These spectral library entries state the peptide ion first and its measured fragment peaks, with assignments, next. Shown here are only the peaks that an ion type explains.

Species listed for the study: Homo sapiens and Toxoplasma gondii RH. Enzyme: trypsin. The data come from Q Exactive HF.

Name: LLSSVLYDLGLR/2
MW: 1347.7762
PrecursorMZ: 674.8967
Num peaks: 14
136.076 2 imm Y
175.120 4 y1
199.181 6 a2
201.124 2 internal LS
227.176 4 b2
229.120 1 internal DL
288.205 1 y2
328.196 2 y3-NH3
458.310 17 y4
573.338 5 y5
736.402 29 y6
849.488 50 y7
948.548 23 y8
1122.619 100 y10
Posterior probability: 99%

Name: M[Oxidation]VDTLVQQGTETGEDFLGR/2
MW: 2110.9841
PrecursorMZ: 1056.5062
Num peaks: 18
445.176 10 b4-H2O
463.185 9 b4
492.293 12 y4
558.260 9 b5-H2O
576.274 8 b5
710.336 11 y13-H2O++
775.363 16 y7-H2O
793.378 38 y7
894.430 23 y8
1023.475 12 y9
1124.538 16 y10
1181.549 100 y11
1292.577 29 y12-NH3
1309.606 46 y12
1420.634 66 y13-NH3
1437.662 94 y13
1536.728 79 y14
1649.804 15 y15
Posterior probability: 99%

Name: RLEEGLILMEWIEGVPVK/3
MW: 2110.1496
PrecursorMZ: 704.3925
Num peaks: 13
129.103 3 y1-H2O
130.086 1 y1-NH3
147.113 3 y1
159.092 5 imm W
343.234 17 y3
628.364 11 y6
698.376 17 b6
741.446 13 y7
783.469 11 a7
811.466 64 b7
924.544 41 b8
1055.580 48 b9
1184.624 100 b10
Posterior probability: 99%

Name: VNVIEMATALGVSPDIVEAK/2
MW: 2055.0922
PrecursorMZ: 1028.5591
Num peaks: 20
147.113 1 y1
186.124 2 a2
201.124 2 y2-NH3
214.119 8 b2
218.151 2 y2
243.135 3 internal IE
313.188 8 b3
326.171 5 internal PDI
329.186 4 y3-H2O
347.193 5 y3
413.204 4 internal SPDI
446.262 10 y4
456.250 7 internal NVIE
555.314 8 b5
771.426 44 y7
840.430 18 b8-H2O
858.458 65 y8
957.530 13 y9
1014.549 100 y10
1127.630 23 y11
Posterior probability: 99%